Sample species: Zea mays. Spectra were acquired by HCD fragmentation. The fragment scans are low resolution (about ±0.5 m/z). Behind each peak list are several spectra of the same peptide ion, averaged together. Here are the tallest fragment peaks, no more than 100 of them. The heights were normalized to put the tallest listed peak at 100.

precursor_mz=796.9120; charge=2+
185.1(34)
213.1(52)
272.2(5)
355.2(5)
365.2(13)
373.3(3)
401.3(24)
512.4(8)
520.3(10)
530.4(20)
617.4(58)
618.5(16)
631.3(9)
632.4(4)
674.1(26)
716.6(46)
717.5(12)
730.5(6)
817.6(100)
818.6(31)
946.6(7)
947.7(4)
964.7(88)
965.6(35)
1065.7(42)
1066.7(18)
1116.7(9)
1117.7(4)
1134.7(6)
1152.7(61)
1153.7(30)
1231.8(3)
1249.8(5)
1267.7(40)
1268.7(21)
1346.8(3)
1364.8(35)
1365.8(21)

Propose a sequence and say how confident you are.
DLPDSTFTVSELIR 99%

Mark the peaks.
y3: 401.3
y4-H2O: 512.4
y4: 530.4
y5: 617.4
y5 M+1: 618.5
y12-H2O^2+: 674.1
y6: 716.6
y6 M+1: 717.5
y13-H2O^2+: 730.5
y7: 817.6
y7 M+1: 818.6
y8-H2O: 946.6
y8-H2O M+1: 947.7
y8: 964.7
y8 M+1: 965.6
y9: 1065.7
y9 M+1: 1066.7
y10-H2O: 1134.7
y10: 1152.7
y10 M+1: 1153.7
y11-H2O: 1249.8
y11: 1267.7
y11 M+1: 1268.7
y12-H2O: 1346.8
y12: 1364.8
y12 M+1: 1365.8

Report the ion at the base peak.
The identity of the m/z 817.6 peak is y7: the last 7 residues (TVSELIR), charge 1+.